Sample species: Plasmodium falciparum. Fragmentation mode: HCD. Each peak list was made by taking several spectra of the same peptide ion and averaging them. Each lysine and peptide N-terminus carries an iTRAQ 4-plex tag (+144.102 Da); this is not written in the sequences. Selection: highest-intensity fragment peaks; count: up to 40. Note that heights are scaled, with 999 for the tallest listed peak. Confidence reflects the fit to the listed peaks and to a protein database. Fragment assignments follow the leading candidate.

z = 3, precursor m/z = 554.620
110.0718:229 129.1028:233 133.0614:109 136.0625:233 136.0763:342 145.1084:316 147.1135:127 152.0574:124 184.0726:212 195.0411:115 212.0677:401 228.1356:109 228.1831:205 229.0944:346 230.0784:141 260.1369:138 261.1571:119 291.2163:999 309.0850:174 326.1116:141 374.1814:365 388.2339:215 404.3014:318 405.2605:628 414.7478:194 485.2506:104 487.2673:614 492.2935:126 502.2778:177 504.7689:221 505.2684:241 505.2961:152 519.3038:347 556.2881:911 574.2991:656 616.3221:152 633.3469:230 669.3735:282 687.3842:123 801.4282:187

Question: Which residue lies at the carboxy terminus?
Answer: Residue: lysine (K).

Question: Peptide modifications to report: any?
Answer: No reportable modification.

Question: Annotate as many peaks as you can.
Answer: 291.2163 y1 +K; 405.2605 y2 +N; 519.3038 y3 +N; 633.3469 y4 +N; 260.1369 b1 +D; 374.1814 b2 +N; 487.2673 b3 +L; 574.2991 b4 +S; 687.3842 b5 +I; 801.4282 b6 +N; 388.2339 y2-NH3; 502.2778 y3-NH3; 616.3221 y4-NH3; 556.2881 b4-H2O; 669.3735 b5-H2O; 228.1356 int. NL; 229.0944 int. NN; 145.1084 whole tag

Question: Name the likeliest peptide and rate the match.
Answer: DNLSINNNNNNK (almost certain)

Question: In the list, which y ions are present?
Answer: y1, y2, y3 and y4.

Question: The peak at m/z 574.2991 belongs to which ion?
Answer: Peak m/z 574.2991 -> b4: the first 4 residues (DNLS), charge 1+.

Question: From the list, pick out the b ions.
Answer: b1, b2, b3, b4, b5 and b6.